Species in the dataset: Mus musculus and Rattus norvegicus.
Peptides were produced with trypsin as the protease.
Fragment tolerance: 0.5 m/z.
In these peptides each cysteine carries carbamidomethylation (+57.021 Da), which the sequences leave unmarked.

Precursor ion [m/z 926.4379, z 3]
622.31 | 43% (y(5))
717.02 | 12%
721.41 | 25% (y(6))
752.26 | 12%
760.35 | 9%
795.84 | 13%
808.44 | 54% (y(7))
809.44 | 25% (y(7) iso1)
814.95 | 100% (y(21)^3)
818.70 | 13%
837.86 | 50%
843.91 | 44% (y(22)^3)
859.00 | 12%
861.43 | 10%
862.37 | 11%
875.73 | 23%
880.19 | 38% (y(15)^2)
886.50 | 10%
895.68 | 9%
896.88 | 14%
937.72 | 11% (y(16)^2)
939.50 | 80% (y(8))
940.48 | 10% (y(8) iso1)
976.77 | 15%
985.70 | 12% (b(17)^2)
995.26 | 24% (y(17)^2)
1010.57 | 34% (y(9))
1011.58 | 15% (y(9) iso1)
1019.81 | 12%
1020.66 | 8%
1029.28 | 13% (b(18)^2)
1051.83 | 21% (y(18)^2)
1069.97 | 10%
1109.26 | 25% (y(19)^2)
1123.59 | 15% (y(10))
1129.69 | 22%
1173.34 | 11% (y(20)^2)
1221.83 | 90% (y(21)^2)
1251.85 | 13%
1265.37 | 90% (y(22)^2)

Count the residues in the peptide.
24 residues in total.

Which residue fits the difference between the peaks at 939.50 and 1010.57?
Taking the difference yields 71.07, in agreement with alanine (A), residue mass 71.04.

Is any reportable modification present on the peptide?
No modifications to list.

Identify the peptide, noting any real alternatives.
TFSPQDLDDGRFFQLAMSVCSSLR
Posterior probability: 99%

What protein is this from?
Small ribosomal subunit protein mS39 (Ptcd3, Q14C51, Mus musculus), residues 404 to 427.

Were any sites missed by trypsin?
1, located after R11.

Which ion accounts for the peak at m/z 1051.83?
The ion observed at m/z 1051.83 is y(18)^2. It represents the last 18 residues (LDDGRFFQLAMSVCSSLR), charge 2+.